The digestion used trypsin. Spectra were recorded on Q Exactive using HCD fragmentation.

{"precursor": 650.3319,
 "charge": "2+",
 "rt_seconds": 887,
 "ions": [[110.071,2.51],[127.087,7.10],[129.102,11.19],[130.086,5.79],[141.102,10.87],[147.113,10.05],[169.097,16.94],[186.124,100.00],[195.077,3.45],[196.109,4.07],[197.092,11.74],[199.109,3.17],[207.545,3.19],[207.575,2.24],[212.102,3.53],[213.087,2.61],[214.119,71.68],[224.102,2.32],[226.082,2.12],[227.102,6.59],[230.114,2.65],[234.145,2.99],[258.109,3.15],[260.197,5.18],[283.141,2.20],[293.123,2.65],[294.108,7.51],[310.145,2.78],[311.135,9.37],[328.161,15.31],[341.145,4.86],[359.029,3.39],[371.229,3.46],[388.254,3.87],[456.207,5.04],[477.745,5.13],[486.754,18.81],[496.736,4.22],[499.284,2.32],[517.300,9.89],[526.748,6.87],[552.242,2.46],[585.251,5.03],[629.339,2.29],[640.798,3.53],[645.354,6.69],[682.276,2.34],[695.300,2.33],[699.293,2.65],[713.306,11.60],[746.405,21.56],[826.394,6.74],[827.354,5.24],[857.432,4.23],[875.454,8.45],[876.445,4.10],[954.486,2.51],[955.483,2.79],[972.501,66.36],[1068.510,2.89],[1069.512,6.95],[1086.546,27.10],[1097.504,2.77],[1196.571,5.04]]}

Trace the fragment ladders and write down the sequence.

The precursor has m/z 650.3319 and charge 2+, which gives a neutral mass of 1298.649 Da.

Take water plus a proton (19.018) as the start and read the y series from the C-terminus:
y1 147.113: +128.095 = K
y2 260.197: +113.084 = L/I
y3 388.254: +128.057 = Q
y4 517.300: +129.046 = E
y5 645.354: +128.054 = Q
y6 746.405: +101.051 = T
y7 875.454: +129.049 = E
y8 972.501: +97.047 = P
y9 1086.546: +114.045 = N
From the end of the y ladder to the whole peptide (MH+): 213.11 = a gap consistent with G + R, or N + V

We read the b series from the N-terminus, starting from a proton (1.007):
b2 214.119: +213.112 = a gap consistent with G + R, or N + V
b3 328.161: +114.042 = N

Partial sequence: {213.112}NPETQEQLK. L stands for leucine or isoleucine, which have the same mass.

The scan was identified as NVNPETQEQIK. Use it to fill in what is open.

213.112 = NV (calculated 213.111)
Its calculated mass is 1298.647 Da, and the precursor gives 1298.649.

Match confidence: 99%
Peak assignments: 147.113 is y_1, 260.197 is y_2, 388.254 is y_3, 517.300 is y_4, 645.354 is y_5, 746.405 is y_6, 875.454 is y_7, 972.501 is y_8, 486.754 is y_8^2, 1086.546 is y_9, 214.119 is b_2, 328.161 is b_3, 129.102 is y_1-18, 130.086 is y_1-17, 371.229 is y_3-17, 499.284 is y_4-18, 857.432 is y_7-18, 954.486 is y_8-18, 955.483 is y_8-17, 477.745 is y_8-18^2, 1069.512 is y_9-17, 196.109 is b_2-18, 197.092 is b_2-17, 311.135 is b_3-17, 186.124 is a_2, 199.109 is int PE-28, 212.102 is int NP, 227.102 is int PE, 230.114 is int TQ, 258.109 is int QE, 341.145 is int NPE, 456.207 is int PETQ, 585.251 is int PETQE, 713.306 is int PETQEQ